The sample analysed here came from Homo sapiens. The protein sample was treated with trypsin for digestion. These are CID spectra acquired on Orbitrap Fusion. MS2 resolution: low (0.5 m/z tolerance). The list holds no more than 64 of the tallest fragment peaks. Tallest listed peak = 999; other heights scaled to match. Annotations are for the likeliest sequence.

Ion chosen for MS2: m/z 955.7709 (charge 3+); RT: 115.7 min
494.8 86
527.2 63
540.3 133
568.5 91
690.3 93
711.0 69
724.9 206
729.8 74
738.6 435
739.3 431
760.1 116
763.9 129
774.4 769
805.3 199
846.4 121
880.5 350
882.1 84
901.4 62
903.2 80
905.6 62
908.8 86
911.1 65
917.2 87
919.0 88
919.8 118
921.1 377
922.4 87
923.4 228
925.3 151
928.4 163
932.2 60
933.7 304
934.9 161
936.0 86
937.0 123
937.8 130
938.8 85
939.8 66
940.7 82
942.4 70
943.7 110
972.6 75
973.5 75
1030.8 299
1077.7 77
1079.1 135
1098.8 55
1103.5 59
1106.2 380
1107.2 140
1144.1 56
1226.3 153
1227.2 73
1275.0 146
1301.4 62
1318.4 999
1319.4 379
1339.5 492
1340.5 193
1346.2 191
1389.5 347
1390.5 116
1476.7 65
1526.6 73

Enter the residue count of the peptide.
Residue count: 22.

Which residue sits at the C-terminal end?
It is arginine (R).

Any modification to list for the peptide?
Yes, record a TMT 6/10/11-plex tag on the N-terminus, carbamidomethylation on C7, carbamidomethylation on C18 and carbamidomethylation on C20.

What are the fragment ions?
711.0 (y5) | 921.1 (y7) | 1106.2 (y9) | 1318.4 (y11) | 1389.5 (y12) | 1526.6 (y13) | 763.9 (y13(2+)) | 1030.8 (y17(2+)) | 1275.0 (y21(2+)) | 527.2 (b3) | 690.3 (b4) | 805.3 (b5) | 540.3 (b7(2+)) | 1339.5 (b9) | 1476.7 (b10) | 738.6 (b10(2+)) | 774.4 (b11(2+)) | 880.5 (b13(2+)) | 908.8 (b14(2+)) | 1346.2 (b21(2+)) | 903.2 (y7-H2O) | 1301.4 (y11-NH3) | 1079.1 (b7 or y18-H2O(2+)) | 1226.3 (b8 or y20(2+)) | 1107.2 (y9 isotope) | 1319.4 (y11 isotope) | 1340.5 (b9 isotope) | 1390.5 (y12 isotope)

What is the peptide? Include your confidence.
1. [TMT6plex]-SPLYDNC[Carbamidomethyl]FLHAPDGQPLC[Carbamidomethyl]TC[Carbamidomethyl]DR - very high, 99%

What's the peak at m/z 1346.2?
mz=1346.2; ion=b21(2+); description=the first 21 residues (SPLYDNCFLHAPDGQPLCTCD), charge 2+

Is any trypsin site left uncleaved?
There are none.

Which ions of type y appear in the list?
y5, y7, y9, y11, y12, y13, y17 and y21.

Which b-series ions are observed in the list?
b3, b4, b5, b7, b9, b10, b11, b13, b14 and b21.